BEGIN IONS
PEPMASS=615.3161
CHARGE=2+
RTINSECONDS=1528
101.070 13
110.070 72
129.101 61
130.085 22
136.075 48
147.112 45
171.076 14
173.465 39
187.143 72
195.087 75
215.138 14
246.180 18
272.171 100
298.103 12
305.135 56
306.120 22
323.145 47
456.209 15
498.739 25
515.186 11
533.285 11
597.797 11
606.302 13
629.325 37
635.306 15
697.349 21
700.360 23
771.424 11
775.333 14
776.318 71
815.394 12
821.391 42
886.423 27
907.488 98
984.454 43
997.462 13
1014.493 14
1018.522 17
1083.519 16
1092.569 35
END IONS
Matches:
#1 HGQPISSNYVK: 99%
Mods: none; Mass error: -1.9 ppm; Backbone bonds with an ion: 7 of 10; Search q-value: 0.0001; Protein match: ATP-dependent 6-phosphofructokinase (ROHU_023134, A0A498N2N2); Residues whose order the peaks leave open: P4-I5, S6-N8
Assignments: [(147.112, "y1"), (246.180, "y2"), (697.349, "y6"), (907.488, "y8"), (1092.569, "y10"), (195.087, "b2"), (323.145, "b3"), (533.285, "b5"), (821.391, "b8"), (984.454, "b9"), (1083.519, "b10"), (129.101, "y1-H2O"), (130.085, "y1-NH3"), (1018.522, "y9-NH3"), (305.135, "b3-H2O"), (306.120, "b3-NH3"), (606.302, "parent-H2O++"), (101.070, "imm(Q)"), (110.070, "imm(H)"), (136.075, "imm(Y)")]

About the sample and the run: The sample was prepared from Labeo rohita. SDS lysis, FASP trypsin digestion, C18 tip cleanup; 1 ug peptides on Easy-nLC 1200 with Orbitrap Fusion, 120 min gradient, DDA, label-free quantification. Recorded for this sample: material: intestine tissue; treatment: vehicle (PBS injection); time: 48 hours post infection. The proteins underwent trypsin digestion. For these measurements the instrument was Orbitrap Fusion and fragmentation was done by HCD.